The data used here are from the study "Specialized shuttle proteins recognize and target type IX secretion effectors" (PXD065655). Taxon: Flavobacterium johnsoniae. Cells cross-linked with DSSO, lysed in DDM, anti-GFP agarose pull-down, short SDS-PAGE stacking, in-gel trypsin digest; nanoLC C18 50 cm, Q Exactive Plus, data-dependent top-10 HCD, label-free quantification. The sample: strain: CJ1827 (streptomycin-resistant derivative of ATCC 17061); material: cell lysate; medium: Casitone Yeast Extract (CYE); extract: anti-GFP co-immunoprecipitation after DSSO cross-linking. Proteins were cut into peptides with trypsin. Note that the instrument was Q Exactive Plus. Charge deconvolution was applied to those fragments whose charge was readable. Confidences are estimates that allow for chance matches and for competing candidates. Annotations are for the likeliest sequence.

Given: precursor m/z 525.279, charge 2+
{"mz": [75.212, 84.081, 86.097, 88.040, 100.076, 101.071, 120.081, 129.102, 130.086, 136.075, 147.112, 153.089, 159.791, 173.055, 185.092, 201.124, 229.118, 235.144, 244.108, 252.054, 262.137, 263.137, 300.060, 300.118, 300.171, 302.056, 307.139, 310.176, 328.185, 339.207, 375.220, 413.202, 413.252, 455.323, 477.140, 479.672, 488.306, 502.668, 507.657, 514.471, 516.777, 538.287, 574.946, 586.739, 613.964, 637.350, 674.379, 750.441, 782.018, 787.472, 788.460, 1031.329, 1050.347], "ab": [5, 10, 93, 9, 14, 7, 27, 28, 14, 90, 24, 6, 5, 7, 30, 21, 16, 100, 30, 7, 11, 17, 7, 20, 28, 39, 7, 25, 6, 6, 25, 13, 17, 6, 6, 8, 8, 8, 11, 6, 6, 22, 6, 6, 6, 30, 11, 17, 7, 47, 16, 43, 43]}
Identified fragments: y1 = 147.112 | y2 = 310.176 | y4 = 538.287 | y5 = 637.350 | y6 = 750.441 | b2 = 185.092 | b3 = 300.118 | b4 = 413.202 | y1-H2O = 129.102 | y1-NH3 = 130.086 | a1 = 100.076 | int. DLV = 328.185 | immonium K-NH3 = 84.081 | immonium L/I = 86.097 | immonium D = 88.040 | immonium Y = 136.075
Sequence: [+27.9949]-VGDLVEVYK (high, 85%)
Modified residues: formylation on the N-terminus; Molecular formula: C48H76N10O16; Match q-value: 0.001; Protein's organism: Flavobacterium johnsoniae; Observed mass: 1048.543 Da; Order not shown by the fragments: V1-G2, E6-V7